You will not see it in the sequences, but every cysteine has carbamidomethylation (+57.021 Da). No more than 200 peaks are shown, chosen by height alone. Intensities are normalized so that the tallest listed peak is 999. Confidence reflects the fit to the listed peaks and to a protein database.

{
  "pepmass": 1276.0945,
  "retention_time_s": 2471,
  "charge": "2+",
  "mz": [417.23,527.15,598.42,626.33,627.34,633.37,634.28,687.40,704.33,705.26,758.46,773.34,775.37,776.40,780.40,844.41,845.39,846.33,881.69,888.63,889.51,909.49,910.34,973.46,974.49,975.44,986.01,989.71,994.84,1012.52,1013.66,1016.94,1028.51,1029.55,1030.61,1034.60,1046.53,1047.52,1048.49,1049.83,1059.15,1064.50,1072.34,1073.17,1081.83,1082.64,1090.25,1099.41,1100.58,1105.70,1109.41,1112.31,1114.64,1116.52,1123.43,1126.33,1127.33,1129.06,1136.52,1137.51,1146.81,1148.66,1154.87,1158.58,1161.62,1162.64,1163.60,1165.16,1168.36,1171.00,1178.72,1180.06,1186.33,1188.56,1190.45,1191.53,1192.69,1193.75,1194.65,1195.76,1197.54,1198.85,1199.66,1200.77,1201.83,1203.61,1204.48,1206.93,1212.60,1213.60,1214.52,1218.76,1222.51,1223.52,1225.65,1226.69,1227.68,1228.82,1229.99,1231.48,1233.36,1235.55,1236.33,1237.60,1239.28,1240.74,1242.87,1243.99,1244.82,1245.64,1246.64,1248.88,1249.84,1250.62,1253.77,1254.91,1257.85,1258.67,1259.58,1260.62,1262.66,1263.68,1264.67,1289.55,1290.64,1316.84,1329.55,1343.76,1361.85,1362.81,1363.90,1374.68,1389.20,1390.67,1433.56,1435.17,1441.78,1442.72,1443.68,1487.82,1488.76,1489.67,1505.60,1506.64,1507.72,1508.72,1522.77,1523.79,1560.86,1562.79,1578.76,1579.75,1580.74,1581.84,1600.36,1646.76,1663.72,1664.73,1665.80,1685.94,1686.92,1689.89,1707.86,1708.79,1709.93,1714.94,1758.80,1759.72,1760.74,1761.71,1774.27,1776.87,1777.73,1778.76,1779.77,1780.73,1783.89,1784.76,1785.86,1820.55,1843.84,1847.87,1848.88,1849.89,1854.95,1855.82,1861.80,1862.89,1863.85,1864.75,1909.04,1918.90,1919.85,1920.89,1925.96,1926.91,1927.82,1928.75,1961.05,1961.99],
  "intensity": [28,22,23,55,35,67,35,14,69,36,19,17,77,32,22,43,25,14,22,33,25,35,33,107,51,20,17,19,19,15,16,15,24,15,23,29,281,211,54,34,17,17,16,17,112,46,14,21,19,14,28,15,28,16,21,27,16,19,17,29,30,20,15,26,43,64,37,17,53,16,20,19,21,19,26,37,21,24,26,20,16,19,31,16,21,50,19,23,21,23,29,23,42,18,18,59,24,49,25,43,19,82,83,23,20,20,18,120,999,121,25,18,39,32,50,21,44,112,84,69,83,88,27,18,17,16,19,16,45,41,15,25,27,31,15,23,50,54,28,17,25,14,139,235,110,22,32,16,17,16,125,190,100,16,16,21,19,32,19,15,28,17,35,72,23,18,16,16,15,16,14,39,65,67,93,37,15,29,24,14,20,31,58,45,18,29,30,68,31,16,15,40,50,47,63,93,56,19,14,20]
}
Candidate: FLEHVM(+15.99)AEGCVTDGTLAASEAQAK, 99%
Modified residues: oxidation on M6; Monoisotopic mass: 2550.1730 Da; Precursor error: +0.6 ppm; Cleavages seen: 13 of 23; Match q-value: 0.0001; Taxon: Chlamydomonas reinhardtii; Neutral mass: 2550.174 Da; Order not fixed by the main ion series: F1-E3, M6-A7, G9-C10, G14-L16, S19-E20, A21-K24
Interpreted peaks:
m/z 417.23: y4
m/z 527.15: b4
m/z 598.42: a5
m/z 626.33: b5
m/z 633.37: y6
m/z 634.28: y6+i
m/z 704.33: y7
m/z 705.26: y7+i
m/z 775.37: y8
m/z 776.40: y8+i
m/z 844.41: b7
m/z 845.39: b7+i
m/z 973.46: b8
m/z 974.49: b8+i
m/z 1028.51: y11-H2O
m/z 1046.53: y11
m/z 1047.52: y11+i
m/z 1081.83: y21(2+)
m/z 1161.62: y12
m/z 1190.45: b10
m/z 1262.66: y13
m/z 1390.67: b12
m/z 1505.60: b13
m/z 1578.76: y16
m/z 1707.86: y17
m/z 1776.87: b16
m/z 1847.87: b17
m/z 1918.90: b18
m/z 1919.85: b18+i

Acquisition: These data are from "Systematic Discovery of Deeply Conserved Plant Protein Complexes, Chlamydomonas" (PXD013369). The origin of the sample is Chlamydomonas reinhardtii. Experimental condition: run type: fraction series; material: whole cells; fraction: 50. Digest: trypsin. The fragments were produced by CID. Expect fragment mass errors of up to 0.5 m/z.